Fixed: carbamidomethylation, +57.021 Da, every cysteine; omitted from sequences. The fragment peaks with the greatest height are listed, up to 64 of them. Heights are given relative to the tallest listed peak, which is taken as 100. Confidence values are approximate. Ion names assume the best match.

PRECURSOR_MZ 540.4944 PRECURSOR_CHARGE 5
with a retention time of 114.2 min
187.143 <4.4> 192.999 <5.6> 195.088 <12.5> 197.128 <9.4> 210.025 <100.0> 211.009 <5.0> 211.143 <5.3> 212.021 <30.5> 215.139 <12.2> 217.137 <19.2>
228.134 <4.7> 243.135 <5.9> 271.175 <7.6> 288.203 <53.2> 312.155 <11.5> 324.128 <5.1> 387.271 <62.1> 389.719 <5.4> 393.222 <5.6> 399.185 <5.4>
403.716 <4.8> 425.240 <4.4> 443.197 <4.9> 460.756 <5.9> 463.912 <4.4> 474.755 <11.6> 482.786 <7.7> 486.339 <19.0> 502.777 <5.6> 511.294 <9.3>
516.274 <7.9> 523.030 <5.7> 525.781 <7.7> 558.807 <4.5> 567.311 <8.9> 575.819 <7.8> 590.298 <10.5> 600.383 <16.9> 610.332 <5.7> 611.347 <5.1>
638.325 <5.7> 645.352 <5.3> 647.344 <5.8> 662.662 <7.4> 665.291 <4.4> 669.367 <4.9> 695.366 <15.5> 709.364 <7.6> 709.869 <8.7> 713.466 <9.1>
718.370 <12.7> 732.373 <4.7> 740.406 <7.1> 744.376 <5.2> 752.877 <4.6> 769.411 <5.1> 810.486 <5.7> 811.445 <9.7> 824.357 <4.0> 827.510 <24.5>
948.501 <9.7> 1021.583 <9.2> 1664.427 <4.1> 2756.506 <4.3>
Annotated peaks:
m/z 288.203: y2+
m/z 387.271: y3+
m/z 486.339: y4+
m/z 600.383: y5+
m/z 713.466: y6+
m/z 827.510: y7+
m/z 482.786: y8++
m/z 1021.583: y9+
m/z 511.294: y9++
m/z 575.819: y10++
m/z 740.406: b7+
m/z 811.445: b8+
m/z 948.501: b9+
m/z 474.755: b9++
m/z 610.332: b12++
m/z 718.370: b14++
m/z 662.662: b19+++
m/z 271.175: y2-NH3+
m/z 810.486: y7-NH3+
m/z 567.311: y10-NH3++
m/z 516.274: b10-H2O++
m/z 709.364: b14-H2O++
m/z 187.143: internal TL-CO
m/z 195.088: internal GH
m/z 197.128: internal TL-H2O
m/z 215.139: internal TL
m/z 228.134: internal LN
m/z 243.135: internal EL
m/z 324.128: internal EGH
m/z 709.869: b14-H2O++ 13C
Sequence: AAVDRLNAHTLGSELEGHNLNVVIR (99%)
Elemental formula: C115H192N38O37; Mass error: +1.7 ppm; Matched intensity: 54%; Backbone bonds with an ion: 14 of 24; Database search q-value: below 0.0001; From protein: Superoxide dismutase, putative (LtaPh_3027600, A0A640KMR3); Protein's organism: Leishmania tarentolae; Precursor neutral mass: 2697.436 Da; Order taken from the database: A1-N7, T10-G12, S13-E14, I24-R25

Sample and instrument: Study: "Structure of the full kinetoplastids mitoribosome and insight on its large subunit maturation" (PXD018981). Species in the dataset: Leishmania tarentolae and Trypanosoma cruzi cruzi. Proteolytic enzyme: trypsin. The instrument used was Q Exactive.